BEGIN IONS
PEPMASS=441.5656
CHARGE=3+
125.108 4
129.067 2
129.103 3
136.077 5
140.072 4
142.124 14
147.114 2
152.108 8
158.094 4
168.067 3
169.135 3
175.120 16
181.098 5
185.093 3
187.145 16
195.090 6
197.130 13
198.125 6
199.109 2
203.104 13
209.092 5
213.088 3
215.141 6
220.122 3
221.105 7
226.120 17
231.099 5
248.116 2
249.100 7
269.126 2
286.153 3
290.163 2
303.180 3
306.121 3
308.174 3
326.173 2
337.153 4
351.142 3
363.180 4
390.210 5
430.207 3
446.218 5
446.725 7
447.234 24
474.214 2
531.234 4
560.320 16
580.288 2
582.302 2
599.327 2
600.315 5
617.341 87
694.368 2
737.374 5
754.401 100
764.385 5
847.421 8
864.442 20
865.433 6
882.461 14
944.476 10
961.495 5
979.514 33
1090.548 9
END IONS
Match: LTEPQHGLGSQR (very high)
Modifications: none
Theoretical neutral mass: 1321.6739 Da
Mass error: +0.8 ppm
Bond coverage: 10 of 11
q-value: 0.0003
Protein: Stromal interaction molecule 1 (STIM1, Q13586)
Location: 503-514
Protein's organism: Homo sapiens
Precursor neutral mass: 1321.675 Da
Order not shown by the fragments: L1-T2
Explained peaks: 175.120 (y1) | 303.180 (y2) | 390.210 (y3) | 447.234 (y4) | 560.320 (y5) | 617.341 (y6) | 754.401 (y7) | 882.461 (y8) | 979.514 (y9) | 215.141 (b2) | 158.094 (y1-NH3) | 286.153 (y2-NH3) | 430.207 (y4-NH3) | 599.327 (y6-H2O) | 600.315 (y6-NH3) | 737.374 (y7-NH3) | 864.442 (y8-H2O) | 865.433 (y8-NH3) | 961.495 (y9-H2O) | 1090.548 (y10-H2O) | 197.130 (b2-H2O) | 326.173 (b3-H2O) | 187.145 (a2) | 195.090 (internal HG) | 198.125 (internal PQ-CO) | 203.104 (internal TE-CO) | 213.088 (internal TE-H2O) | 226.120 (internal PQ) | 231.099 (internal TE) | 308.174 (internal HGL) | 363.180 (internal PQH)

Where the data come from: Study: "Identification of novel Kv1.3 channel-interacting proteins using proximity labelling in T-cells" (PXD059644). Sampled organism(s): Homo sapiens. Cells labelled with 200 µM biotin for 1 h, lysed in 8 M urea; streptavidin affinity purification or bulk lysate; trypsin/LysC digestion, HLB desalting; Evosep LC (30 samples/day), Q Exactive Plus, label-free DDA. Conditions of this sample: strain: Jurkat clone E6-1; material: cells; medium: RPMI-1640 with 10% FBS. The protein sample was treated with trypsin for digestion. Fragments with a clear isotope pattern were recalculated as singly charged ions.